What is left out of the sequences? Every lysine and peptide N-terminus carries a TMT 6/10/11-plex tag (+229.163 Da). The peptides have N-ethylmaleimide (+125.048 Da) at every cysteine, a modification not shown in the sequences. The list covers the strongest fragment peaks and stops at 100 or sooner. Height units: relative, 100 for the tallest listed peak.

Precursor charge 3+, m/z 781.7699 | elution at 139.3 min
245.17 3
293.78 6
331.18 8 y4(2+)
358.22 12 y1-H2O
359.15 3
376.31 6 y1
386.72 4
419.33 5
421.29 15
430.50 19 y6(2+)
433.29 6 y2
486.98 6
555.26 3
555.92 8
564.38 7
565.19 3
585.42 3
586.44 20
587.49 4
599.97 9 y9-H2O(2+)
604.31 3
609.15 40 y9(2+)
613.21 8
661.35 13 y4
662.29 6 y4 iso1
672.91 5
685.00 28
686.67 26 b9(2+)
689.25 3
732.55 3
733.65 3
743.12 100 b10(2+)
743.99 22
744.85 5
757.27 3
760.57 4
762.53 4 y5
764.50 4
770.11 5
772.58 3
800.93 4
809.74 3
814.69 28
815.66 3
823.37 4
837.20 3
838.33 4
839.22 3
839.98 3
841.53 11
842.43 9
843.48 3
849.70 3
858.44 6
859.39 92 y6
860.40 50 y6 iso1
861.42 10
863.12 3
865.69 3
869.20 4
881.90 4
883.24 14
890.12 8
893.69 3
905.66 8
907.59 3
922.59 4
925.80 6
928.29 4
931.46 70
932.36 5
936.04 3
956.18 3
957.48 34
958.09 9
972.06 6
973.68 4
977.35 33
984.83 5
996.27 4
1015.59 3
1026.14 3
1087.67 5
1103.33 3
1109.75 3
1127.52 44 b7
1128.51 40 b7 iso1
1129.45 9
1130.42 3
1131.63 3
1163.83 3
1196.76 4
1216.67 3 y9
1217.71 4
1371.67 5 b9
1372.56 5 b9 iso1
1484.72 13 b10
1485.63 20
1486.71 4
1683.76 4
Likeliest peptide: LVEQCSLPFLPTPMGK
Confidence: 99%
Modifications: only the fixed ones
Elemental formula: C102[13C]8H177N21[15N]2O28S2
Calculated monoisotopic mass: 2342.2784 Da
Explained intensity: 46%
Backbone bonds with an ion: 7 of 15
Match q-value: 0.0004
Protein match: 2-hydroxyacyl-CoA lyase 1 (Hacl1, Q9QXE0)
Location: 239-254
Observed mass: 2342.288 Da
Order not shown by the fragments: L1-L7, P8-F9, P13-M14

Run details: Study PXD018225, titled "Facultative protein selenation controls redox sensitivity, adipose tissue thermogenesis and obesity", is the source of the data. The biological material was derived from Mus musculus. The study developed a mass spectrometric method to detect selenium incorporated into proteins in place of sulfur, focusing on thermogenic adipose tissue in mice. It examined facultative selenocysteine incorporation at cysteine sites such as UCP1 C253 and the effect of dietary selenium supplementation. The protease here was trypsin. MS/MS on LTQ Orbitrap Velos, fragmentation by CID. Fragment m/z values are accurate only to about 0.5.